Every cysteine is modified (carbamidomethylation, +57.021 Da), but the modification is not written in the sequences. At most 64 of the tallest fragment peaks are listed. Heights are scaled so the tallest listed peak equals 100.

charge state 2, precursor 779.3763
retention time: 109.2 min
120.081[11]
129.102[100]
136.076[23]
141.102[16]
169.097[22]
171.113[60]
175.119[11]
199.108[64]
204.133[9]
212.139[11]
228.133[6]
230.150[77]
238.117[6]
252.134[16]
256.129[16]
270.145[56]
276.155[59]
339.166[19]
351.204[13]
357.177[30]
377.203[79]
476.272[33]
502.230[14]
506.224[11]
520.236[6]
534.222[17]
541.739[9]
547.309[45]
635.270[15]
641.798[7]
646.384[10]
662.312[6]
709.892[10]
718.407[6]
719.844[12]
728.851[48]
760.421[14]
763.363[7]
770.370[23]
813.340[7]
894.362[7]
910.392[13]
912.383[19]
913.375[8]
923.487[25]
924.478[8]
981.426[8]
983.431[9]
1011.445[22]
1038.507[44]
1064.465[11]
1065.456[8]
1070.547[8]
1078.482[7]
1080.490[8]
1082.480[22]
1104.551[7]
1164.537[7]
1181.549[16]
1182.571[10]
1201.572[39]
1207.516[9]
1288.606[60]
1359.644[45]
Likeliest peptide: TPASYDYNVAVTKE (confident)
Chemical formula: C69H104N16O25; Calculated mass: 1556.7359 Da; Precursor error: +1.4 ppm; Bond coverage: 12 of 13; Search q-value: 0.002; Neutral mass: 1556.738 Da
What each peak is:
ion	m/z
y2 +KE	276.16
y3 +T	377.20
y4 +V	476.27
y5 +A	547.31
y6 +V	646.38
y7 +N	760.42
y8 +Y	923.49
y9 +D	1038.51
y10 +Y	1201.57
y11 +S	1288.61
y12 +A	1359.64
y13²⁺ +P	728.85
b2 +TP	199.11
b3 +A	270.15
b4 +S	357.18
b5 +Y	520.24
b6 +D	635.27
b9 +YNV	1011.45
b10 +A	1082.48
b11 +V	1181.55
y13-H2O²⁺	719.84
b3-H2O	252.13
b4-H2O	339.17
b5-H2O	502.23
b8-H2O	894.36
b10-H2O	1064.47
b10-NH3	1065.46
a2	171.11
precursor-H2O²⁺	770.37
int. PA-CO	141.10
int. PA	169.10
int. TK-H2O	212.14
int. TK	230.15
int. PAS-H2O	238.12
int. PAS	256.13
int. PASYD	534.22
imm(Y)	136.08

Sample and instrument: Peptides were produced with trypsin as the protease. Acquired on Q Exactive with HCD.